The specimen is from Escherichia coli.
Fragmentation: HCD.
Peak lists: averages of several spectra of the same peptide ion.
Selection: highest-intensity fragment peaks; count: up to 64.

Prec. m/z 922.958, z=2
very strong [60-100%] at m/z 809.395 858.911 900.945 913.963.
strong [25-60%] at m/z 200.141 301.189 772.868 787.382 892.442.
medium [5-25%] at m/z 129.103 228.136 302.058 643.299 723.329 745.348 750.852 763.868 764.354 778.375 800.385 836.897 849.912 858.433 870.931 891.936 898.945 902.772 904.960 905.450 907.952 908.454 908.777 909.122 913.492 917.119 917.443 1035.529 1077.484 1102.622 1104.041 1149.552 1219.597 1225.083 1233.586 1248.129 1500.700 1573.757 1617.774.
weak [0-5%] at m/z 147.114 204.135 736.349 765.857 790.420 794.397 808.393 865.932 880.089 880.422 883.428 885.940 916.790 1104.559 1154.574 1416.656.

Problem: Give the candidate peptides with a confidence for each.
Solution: NIPVGSTVHNVEMKPGK with a potassium ion in place of a proton (+37.956 Da) (unlocalised) 0.99

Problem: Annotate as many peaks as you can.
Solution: 129.103 -> y1-18, 147.114 -> y1, 200.141 -> a2, 204.135 -> y2, 228.136 -> b2, 301.189 -> y3, 643.299 -> b12^2, 763.868 -> b14-18^2, 764.354 -> b14-17^2, 772.868 -> b14^2, 800.385 -> y15-18^2, 808.393 -> y7-18, 809.395 -> y15^2, 849.912 -> b16^2, 865.932 -> y16^2, 913.963 -> prec-18^2, 1077.484 -> y9, 1416.656 -> b13, 1617.774 -> y15